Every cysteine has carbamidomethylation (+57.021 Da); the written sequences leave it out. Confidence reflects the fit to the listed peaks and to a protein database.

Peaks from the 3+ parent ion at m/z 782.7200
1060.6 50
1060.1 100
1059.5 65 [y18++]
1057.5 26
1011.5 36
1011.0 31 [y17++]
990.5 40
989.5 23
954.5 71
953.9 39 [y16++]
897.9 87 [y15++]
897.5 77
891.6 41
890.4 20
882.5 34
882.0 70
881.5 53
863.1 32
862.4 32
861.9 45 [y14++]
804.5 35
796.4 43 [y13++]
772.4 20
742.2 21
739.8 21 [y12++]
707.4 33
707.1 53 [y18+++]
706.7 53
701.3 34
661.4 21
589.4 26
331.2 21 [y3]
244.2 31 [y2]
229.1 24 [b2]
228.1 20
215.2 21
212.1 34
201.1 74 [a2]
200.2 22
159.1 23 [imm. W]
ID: DIPNLAMLDGDELREWFSPK (prob. 90%)
Calculated monoisotopic mass: 2345.1362 Da
Bonds covered: 9 of 19
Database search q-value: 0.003
Protein match: Adenylyl-sulfate kinase (Nmar_0023, A9A514)
Protein positions: 34-53

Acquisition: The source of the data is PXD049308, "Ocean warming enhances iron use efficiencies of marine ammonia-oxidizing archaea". Sampled organism(s): Nitrosopumilus maritimus SCM1. Recorded for this sample: strain: SCM1; material: whole cells; medium: trace metal clean medium with 1 mM ammonia. The digest was prepared with trypsin. The instrument used was Orbitrap Fusion. Fragment m/z values are accurate only to about 0.5.